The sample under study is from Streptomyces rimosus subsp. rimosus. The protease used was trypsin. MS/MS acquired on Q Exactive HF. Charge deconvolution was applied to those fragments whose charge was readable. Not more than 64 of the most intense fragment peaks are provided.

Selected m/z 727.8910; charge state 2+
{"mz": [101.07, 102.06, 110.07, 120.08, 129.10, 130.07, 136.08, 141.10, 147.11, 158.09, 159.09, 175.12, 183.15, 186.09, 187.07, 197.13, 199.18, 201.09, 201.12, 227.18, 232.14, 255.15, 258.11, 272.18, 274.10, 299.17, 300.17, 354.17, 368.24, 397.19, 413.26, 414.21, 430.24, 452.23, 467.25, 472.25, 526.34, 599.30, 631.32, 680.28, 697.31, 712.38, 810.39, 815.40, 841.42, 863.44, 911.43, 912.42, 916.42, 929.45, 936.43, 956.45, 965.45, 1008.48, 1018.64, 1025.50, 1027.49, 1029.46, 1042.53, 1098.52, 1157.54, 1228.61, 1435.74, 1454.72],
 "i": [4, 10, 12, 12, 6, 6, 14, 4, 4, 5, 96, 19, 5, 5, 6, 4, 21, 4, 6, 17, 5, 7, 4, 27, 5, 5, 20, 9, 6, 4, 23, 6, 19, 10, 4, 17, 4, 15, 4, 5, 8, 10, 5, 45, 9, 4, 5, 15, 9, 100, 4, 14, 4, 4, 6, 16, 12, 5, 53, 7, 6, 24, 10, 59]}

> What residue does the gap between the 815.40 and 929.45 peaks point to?
Subtraction gives 114.05, which matches the residue mass of asparagine (N) (114.04).

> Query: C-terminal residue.
The residue is arginine (R).

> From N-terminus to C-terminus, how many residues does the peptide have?
Peptide length = 13 residues.

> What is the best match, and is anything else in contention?
LLWLNSPSNPTGR
Reliability: confident

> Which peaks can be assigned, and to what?
158.09,y1-NH3
159.09,immonium W
175.12,y1
199.18,a2
227.18,b2
232.14,y2
272.18,int LW-CO
300.17,int LW
413.26,b3
414.21,int WLN
430.24,y4
526.34,b4
631.32,y6
815.40,y8
911.43,y9-H2O
912.42,y9-NH3
929.45,y9
1025.50,y10-NH3
1042.53,y10
1228.61,y11

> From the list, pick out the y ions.
y1, y2, y4, y6, y8, y9, y10 and y11.

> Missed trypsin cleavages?
No missed cleavages.

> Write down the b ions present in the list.
b2, b3 and b4.